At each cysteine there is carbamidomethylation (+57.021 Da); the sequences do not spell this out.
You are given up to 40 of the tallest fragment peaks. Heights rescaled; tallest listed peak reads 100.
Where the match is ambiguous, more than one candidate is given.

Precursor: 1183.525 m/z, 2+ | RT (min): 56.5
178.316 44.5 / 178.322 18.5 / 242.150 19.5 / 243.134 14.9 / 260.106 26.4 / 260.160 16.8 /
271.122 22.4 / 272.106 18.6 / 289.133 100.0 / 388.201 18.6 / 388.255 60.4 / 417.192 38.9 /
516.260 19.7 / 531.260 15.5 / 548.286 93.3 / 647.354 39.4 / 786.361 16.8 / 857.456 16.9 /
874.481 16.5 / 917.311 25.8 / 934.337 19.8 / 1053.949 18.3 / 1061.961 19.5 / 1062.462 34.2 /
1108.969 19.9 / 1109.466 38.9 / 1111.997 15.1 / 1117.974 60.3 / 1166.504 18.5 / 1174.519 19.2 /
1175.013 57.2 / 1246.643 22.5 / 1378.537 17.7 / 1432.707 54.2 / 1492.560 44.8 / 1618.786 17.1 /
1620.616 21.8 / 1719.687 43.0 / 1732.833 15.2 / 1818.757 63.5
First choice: GSVCDDNWGEKEDQVVCKQL [0.99]
PTMs: only the fixed ones
Explained intensity: 86%
Bonds covered: 12 of 19
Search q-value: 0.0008
Source protein: CD5 antigen-like (CD5L, O43866)
Residues: 266-285
Fragment matches: [(289.133, "int(CK)"), (548.286, "y_4"), (1818.757, "b_16"), (388.255, "y_3"), (1117.974, "b_19(2+)"), (1175.013, "precursor-NH3(2+)"), (1432.707, "y_12"), (1492.560, "b_13"), (1719.687, "b_15"), (647.354, "y_5"), (1109.466, "b_19-NH3(2+)"), (417.192, "int(CKQ)"), (1062.462, "y_17(2+)+i"), (260.106, "int(VC)"), (917.311, "b_8-NH3"), (1246.643, "y_10"), (1620.616, "b_14"), (1108.969, "b_19-H2O(2+)"), (934.337, "b_8"), (516.260, "int(VCKQ)"), (242.150, "y_2-H2O"), (1061.961, "y_17(2+)"), (1174.519, "precursor-H2O(2+)"), (388.201, "int(VCK)"), (1053.949, "b_18(2+)"), (1618.786, "y_13"), (857.456, "y_7-NH3"), (260.160, "y_2"), (874.481, "y_7"), (531.260, "y_4-NH3"), (1732.833, "y_14"), (243.134, "y_2-NH3")]

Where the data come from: The sample comes from Homo sapiens. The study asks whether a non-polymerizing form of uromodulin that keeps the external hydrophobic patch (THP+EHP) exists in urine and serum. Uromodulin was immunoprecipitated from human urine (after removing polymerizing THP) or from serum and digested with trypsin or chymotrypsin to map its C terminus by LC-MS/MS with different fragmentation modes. Sample conditions: method: Orbitrap Fusion Lumos, chymotrypsin digest, EThcD. Protease used: chymotrypsin. The data were collected using HCD fragmentation.